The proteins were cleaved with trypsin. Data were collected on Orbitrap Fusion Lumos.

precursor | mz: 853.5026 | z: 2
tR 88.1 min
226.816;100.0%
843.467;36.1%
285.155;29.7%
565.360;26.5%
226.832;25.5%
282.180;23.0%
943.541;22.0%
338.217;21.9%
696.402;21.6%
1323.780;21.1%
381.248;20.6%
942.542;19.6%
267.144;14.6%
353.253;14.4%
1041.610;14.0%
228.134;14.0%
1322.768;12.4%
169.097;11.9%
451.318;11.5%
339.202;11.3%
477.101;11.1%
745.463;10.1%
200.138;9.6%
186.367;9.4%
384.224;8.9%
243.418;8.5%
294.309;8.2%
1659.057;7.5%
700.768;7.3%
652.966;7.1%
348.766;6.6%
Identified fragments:
y1 +K[+304.2071]	451.32
y2 +N	565.36
y3 +M	696.40
y4 +F	843.47
y5 +V	942.54
y6 +V	1041.61
y9 +PAL	1322.77
b2 +QV	228.13
b3 +G	285.16
b4 +V	384.22
b3-H2O	267.14
a2	200.14
int(PAL)	282.18
int(VPAL)	381.25
y5 M+1	943.54
Shortlist:
  QVGVPALVVFMNK[+304.2071] - firm, 99%
PTMs: a TMTpro tag on K13 | Chemical formula: C73[13C]7H133N17[15N]2O19S | Mass error: -0.9 ppm | Explained intensity: 50% | Protein: Elongation factor Tu (tuf, Q6MJ00) | Taxon: Bdellovibrio bacteriovorus | Neutral mass: 1704.991 Da | Residues the ladder does not order: Q1-V2, P5-L7